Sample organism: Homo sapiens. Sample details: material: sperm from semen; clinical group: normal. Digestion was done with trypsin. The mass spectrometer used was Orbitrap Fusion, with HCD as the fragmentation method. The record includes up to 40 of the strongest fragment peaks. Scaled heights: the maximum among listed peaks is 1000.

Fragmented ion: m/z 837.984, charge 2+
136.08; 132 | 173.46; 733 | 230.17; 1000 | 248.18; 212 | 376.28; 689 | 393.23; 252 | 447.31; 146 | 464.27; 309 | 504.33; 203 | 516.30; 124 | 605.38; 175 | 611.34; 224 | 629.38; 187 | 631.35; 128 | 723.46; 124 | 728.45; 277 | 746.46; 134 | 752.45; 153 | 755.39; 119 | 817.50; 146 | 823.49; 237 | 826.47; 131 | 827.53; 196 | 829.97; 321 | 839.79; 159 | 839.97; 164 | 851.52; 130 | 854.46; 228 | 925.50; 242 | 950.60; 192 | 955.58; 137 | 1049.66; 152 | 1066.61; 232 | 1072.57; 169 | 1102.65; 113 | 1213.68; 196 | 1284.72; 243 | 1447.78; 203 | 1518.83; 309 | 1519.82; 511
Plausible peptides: {"(+229.16)-GNMVANLGELAK(+229.16)": "highly likely, 90%"}
PTMs: a TMT 6/10/11-plex tag on the N-terminus and a TMT 6/10/11-plex tag on K12
Elemental formula: C67[13C]8H129N17[15N]2O21S
Share of listed intensity explained: 26%
Backbone bonds with an ion: 4 of 11
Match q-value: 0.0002
Source protein: Leucine-rich repeat-containing protein 23 (LRRC23, Q53EV4)
Taxon: Homo sapiens
Residues the ladder does not order: G1-V4, A5-L7, G8-L10
Fragment ions: y1 at 376.28, y2 at 447.31, y5 at 746.46, b4 at 631.35, y5-H2O at 728.45, y7-H2O at 955.58, cleaved tag at 230.17